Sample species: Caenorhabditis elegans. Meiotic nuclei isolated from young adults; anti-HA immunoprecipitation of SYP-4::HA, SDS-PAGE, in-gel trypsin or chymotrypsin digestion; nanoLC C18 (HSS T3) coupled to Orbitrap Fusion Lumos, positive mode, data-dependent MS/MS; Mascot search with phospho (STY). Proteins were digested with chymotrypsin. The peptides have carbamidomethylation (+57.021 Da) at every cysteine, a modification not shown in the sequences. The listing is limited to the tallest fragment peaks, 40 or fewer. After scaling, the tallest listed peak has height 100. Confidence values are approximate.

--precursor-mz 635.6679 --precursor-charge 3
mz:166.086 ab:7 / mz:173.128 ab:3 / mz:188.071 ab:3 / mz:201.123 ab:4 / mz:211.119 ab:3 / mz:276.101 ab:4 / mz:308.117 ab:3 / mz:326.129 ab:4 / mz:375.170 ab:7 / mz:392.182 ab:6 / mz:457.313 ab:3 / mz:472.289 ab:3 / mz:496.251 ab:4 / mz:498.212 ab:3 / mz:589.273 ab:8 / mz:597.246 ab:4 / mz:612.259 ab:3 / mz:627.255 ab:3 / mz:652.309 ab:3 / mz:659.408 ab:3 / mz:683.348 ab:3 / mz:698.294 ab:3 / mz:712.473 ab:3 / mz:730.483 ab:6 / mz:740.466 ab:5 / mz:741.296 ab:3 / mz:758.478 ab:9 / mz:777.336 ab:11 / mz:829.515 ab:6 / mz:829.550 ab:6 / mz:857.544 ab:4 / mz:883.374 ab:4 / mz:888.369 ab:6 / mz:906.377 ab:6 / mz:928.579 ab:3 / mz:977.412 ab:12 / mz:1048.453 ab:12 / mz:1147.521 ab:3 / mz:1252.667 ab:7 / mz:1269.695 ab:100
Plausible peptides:
- KTVKTTVVAAEGMHTGQF 0.99
Modified residues: none
Chemical formula: C83H137N23O26S
Calculated monoisotopic mass: 1903.9826 Da
Error: -0.4 ppm
Explained intensity: 36%
Bond coverage: 9 of 17
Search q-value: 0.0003
Protein match: Large ribosomal subunit protein uL2 (rpl-8, Q9XVF7)
Position in protein: 70-87
Taxon: Caenorhabditis elegans
Precursor neutral mass: 1903.982 Da
Stretches of unproven order: K1-K4, G12-M13, H14-Q17
What each peak is:
* 166.086 = y1
* 326.129 = int. GMH
* 457.313 = b4
* 589.273 = y5
* 659.408 = b6
* 730.483 = a7
* 740.466 = b7-18
* 758.478 = b7
* 777.336 = y7
* 829.550 = a8
* 857.544 = b8
* 888.369 = y8-18
* 906.377 = y8
* 928.579 = b9
* 977.412 = y9
* 1048.453 = y10
* 1147.521 = y11